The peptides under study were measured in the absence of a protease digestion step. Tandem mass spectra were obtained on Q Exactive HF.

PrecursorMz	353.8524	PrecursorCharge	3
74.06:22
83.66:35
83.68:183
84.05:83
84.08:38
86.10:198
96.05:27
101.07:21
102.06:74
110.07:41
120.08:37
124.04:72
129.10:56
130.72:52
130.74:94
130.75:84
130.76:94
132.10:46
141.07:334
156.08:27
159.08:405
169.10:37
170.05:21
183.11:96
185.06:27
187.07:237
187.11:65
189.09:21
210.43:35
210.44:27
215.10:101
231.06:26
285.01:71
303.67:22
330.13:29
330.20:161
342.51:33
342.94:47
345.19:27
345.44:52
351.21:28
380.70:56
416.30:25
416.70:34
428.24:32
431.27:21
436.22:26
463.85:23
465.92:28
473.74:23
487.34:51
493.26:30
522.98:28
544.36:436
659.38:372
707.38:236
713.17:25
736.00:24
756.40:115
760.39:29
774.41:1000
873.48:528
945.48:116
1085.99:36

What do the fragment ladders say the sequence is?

The precursor has m/z 353.8524 and charge 3+, which gives a neutral mass of 1058.535 Da.

In the y series, reading runs from the C-terminus and begins at water plus a proton (19.018):
y1 132.10: +113.08 = L/I
y3 416.30: +284.20 = maybe K + R; order not shown
y4 487.34: +71.04 = A
y5 544.36: +57.02 = G
y6 659.38: +115.02 = D
y7 774.41: +115.03 = D
y8 873.48: +99.07 = V
Taking the last y ion from MH+ leaves 186.06 = maybe W, or A + D, or E + G; order not shown

Result: {186.06}VDDGA{284.20}L, incomplete where a mass is shown. Read L as L or I.

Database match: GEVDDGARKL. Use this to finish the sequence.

- GE: calculated 186.064, observed 186.06
- RK: calculated 284.196, observed 284.20
Total: 1058.536 Da calculated, 1058.535 Da from the precursor.

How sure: high, 99%
Fragment ions:
84.05 immonium E-H2O
84.08 immonium K-NH3
86.10 immonium L/I
102.06 immonium E
132.10 y1
159.08 a2
187.07 b2
187.11 int. VD-CO
215.10 int. VD
231.06 int. DD
330.13 int. VDD
330.20 y6^2
416.30 y3
428.24 y8-H2O^2
487.34 y4
544.36 y5
659.38 y6
756.40 y7-H2O
774.41 y7
873.48 y8